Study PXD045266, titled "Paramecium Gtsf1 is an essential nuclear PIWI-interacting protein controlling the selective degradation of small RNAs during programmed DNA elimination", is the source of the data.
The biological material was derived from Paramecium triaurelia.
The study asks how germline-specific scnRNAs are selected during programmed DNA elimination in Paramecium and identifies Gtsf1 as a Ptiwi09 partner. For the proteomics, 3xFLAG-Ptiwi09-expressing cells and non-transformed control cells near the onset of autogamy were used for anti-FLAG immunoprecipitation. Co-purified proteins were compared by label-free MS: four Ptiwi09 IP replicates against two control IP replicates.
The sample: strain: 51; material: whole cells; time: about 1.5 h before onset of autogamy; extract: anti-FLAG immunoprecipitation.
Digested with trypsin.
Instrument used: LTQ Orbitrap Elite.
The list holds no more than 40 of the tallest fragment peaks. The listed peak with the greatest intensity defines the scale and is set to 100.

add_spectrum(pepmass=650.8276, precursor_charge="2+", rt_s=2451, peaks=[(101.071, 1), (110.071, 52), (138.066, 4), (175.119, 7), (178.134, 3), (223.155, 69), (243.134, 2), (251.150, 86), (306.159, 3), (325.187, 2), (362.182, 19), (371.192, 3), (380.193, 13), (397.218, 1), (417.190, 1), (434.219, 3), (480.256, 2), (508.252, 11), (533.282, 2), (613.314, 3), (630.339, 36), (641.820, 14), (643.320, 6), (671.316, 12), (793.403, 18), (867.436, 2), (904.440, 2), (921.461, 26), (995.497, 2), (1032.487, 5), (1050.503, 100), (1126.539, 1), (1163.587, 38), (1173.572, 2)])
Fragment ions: 175.119 y(1); 306.159 y(2); 434.219 y(3); 533.282 y(4); 630.339 y(5); 793.403 y(6); 921.461 y(7); 1050.503 y(8); 1163.587 y(9); 251.150 b(2); 380.193 b(3); 508.252 b(4); 671.316 b(5); 867.436 b(7); 995.497 b(8); 1126.539 b(9); 417.190 y(3)-NH3; 613.314 y(5)-NH3; 904.440 y(7)-NH3; 1032.487 y(8)-H2O; 362.182 b(3)-H2O; 223.155 a(2); 480.256 a(4); 643.320 a(5); 641.820 precursor-H2O^2+; 243.134 internal LE; 325.187 internal PVQ; 371.192 internal LEQ; 101.071 immonium Q; 110.071 immonium H
Likeliest peptide: HLEQYPVQMR (prob. 0.99)
Modifications: none
Elemental formula: C57H89N17O16S
Cleavages seen: 9 of 9
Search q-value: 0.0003
Residues the ladder does not order: none